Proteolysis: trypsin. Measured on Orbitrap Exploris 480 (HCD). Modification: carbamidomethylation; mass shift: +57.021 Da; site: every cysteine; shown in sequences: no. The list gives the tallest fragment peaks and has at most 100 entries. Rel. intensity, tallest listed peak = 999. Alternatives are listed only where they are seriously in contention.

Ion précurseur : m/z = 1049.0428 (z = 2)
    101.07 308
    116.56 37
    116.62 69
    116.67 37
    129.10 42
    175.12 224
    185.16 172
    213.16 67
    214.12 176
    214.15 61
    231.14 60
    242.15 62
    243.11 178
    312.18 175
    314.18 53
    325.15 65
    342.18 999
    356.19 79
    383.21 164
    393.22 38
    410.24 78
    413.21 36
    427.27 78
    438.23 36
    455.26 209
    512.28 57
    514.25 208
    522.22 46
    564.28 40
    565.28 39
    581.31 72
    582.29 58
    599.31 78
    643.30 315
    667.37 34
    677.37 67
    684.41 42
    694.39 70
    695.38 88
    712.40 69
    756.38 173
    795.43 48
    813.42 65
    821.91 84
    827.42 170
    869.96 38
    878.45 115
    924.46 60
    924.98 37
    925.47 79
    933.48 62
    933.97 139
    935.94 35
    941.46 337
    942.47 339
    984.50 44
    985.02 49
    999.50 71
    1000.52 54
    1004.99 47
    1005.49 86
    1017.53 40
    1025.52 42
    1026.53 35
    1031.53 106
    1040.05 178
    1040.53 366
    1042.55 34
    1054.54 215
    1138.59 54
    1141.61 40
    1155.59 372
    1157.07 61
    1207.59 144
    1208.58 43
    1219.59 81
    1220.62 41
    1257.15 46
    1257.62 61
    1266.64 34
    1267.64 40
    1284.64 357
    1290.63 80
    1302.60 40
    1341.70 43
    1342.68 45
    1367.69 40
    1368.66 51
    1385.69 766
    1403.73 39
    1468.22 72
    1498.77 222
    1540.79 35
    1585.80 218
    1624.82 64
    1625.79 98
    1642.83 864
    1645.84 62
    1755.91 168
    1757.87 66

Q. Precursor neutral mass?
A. By the relation M = (m/z − 1.00728) × 2, M is 2096.071 Da.

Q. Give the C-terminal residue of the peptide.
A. Arginine, R.

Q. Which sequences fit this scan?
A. VNQIGSLTETLNAIEMAHR (high)

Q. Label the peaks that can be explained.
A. 101.07 (immonium Q), 175.12 (y1), 214.12 (b2), 214.15 (internal QI-CO), 242.15 (internal QI), 243.11 (internal NQ), 312.18 (y2), 314.18 (a3), 325.15 (b3-NH3), 342.18 (b3), 356.19 (internal NQI), 383.21 (y3), 413.21 (internal NQIG), 427.27 (a4), 438.23 (b4-NH3), 455.26 (b4), 512.28 (b5), 514.25 (y4), 581.31 (b6-H2O), 582.29 (b6-NH3), 599.31 (b6), 643.30 (y5), 684.41 (a7), 694.39 (b7-H2O), 712.40 (b7), 756.38 (y6), 795.43 (b8-H2O), 821.91 (y15^2+), 827.42 (y7), 878.45 (y16^2+), 925.47 (b9-NH3), 933.48 (y17-H2O^2+), 933.97 (y17-NH3^2+), 941.46 (y8), 999.50 (y18^2+), 1025.52 (b10-H2O), 1040.05 (precursor-H2O^2+), 1040.53 (precursor-NH3^2+), 1054.54 (y9), 1155.59 (y10), 1284.64 (y11), 1341.70 (b13), 1368.66 (y12-NH3), 1385.69 (y12), 1498.77 (y13), 1585.80 (y14), 1624.82 (y15-H2O), 1625.79 (y15-NH3), 1642.83 (y15), 1755.91 (y16)

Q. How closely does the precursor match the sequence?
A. Calculated m/z: 1049.0415; error: +1.2 ppm.